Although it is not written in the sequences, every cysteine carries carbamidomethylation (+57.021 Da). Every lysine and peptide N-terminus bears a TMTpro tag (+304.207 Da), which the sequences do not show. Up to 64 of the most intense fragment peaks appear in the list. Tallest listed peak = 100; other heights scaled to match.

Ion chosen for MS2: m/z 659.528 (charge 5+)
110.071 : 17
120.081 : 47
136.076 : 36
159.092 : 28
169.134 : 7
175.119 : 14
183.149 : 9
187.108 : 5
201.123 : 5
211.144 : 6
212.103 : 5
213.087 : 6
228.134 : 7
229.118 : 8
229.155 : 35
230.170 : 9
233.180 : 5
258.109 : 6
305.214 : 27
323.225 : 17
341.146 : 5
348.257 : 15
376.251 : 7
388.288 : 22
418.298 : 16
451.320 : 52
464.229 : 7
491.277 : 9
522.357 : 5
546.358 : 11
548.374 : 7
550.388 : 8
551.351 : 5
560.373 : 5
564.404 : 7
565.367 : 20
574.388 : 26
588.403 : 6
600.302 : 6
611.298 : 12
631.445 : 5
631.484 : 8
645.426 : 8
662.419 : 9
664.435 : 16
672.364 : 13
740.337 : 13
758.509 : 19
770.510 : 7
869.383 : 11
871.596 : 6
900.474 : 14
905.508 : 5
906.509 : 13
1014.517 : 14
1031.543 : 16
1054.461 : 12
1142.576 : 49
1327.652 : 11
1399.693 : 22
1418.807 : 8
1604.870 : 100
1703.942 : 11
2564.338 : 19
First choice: HTEIDNQWAILDVLDTAGQEEFSAMR
Confidence in the match: 90%
Not ruled out: nothing close
Mods: only the fixed ones
Theoretical neutral mass: 3292.5995 Da
Share of listed intensity explained: 31%
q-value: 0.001
Source protein: Ras-related protein M-Ras (Mras, P97538)
Protein positions: 53-78
Protein's organism: Rattus norvegicus
Neutral mass: 3292.604 Da
Order taken from the database: H1-E3, I4-D5, W8-A9, I10-A17, G18-Q19, S23-M25
Peak annotations: y1 at 175.12 | y4 at 464.23 | y5 at 611.30 | y6 at 740.34 | y7 at 869.38 | y9 at 1054.46 | b3 at 672.36 | b5 at 900.47 | b6 at 1014.52 | b7 at 1142.58 | b9 at 1399.69 | H immonium at 110.07 | F immonium at 120.08 | W immonium at 159.09 | tag ion at 305.21

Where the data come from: Origin (species): Rattus norvegicus. Experimental condition: material: hippocampus; time: young adult (8 weeks old at start); tmt mix: ethanol gavage and water gavage rats; fraction: 18. Digestion enzyme: trypsin. Acquisition was done on Q Exactive HF.